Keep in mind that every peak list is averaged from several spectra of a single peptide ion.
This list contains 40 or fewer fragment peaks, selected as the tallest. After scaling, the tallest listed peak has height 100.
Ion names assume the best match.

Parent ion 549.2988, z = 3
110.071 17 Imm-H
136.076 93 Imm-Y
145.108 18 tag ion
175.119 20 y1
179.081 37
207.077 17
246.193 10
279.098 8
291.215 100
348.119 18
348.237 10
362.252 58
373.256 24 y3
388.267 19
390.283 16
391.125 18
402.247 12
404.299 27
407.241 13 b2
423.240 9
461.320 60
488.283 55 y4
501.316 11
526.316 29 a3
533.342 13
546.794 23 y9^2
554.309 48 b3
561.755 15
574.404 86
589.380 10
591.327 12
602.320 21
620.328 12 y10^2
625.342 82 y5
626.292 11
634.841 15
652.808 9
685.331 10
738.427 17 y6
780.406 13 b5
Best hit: (itraq4)-VYFPEQIHDVVR [0.99]
Formula: C74[13C]3H116N19[15N]O20
Monoisotopic mass: 1644.8746 Da

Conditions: Taxonomy: Plasmodium falciparum. The fragmentation method was HCD.